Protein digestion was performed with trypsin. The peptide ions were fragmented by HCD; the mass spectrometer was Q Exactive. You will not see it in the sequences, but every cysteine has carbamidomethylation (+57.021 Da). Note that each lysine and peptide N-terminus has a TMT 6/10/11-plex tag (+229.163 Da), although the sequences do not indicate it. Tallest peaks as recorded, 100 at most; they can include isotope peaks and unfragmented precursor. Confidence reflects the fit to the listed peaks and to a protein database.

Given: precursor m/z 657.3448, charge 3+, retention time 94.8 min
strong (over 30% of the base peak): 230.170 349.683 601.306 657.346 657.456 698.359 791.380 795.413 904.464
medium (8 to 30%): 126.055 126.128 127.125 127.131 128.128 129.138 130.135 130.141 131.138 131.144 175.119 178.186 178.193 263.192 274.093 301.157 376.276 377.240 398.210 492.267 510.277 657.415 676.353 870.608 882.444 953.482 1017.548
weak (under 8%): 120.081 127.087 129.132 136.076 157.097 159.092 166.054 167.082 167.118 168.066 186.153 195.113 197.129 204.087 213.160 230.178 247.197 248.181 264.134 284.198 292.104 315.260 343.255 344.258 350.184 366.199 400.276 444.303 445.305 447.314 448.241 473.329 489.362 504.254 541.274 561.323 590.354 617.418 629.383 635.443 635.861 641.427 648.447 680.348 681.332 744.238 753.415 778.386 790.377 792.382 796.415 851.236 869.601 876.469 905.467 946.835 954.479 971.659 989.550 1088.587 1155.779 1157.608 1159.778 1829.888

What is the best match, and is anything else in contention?
1. W[Dioxidation]LDDLLASPPPSGGGAR (confidence 0.90)

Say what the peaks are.
reporter ion (126.128), reporter ion (127.125), reporter ion (127.131), reporter ion (128.128), reporter ion (129.132), reporter ion (129.138), reporter ion (130.135), reporter ion (130.141), reporter ion (131.138), reporter ion (131.144), immonium W (159.092), int. PP-CO (167.118), y1+ (175.119), int. PP (195.113), whole tag (230.170), y7++ (301.157), y8++ (349.683), y8++ M+1 (350.184), y9++ (398.210), b1+ (448.241), y6+ (504.254), b2+ (561.323), y7+ (601.306), precursor+++ (657.346), b3+ (676.353), y8-H2O+ (680.348), y8-NH3+ (681.332), y8+ (698.359), y9-NH3+ (778.386), b4+ (791.380), b4+ M+1 (792.382), y9+ (795.413), y9+ M+1 (796.415), a5+ (876.469), y10+ (882.444), b5+ (904.464), b5+ M+1 (905.467), y11+ (953.482), y11+ M+1 (954.479), a6+ (989.550), b6+ (1017.548), b7+ (1088.587), b8-H2O+ (1157.608)

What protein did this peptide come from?
182 kDa tankyrase-1-binding protein (TNKS1BP1, Q9C0C2), residues 684 to 700.

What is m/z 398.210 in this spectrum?
The peak at m/z 398.210 is y9++: the last 9 residues (PPPSGGGAR), charge 2+.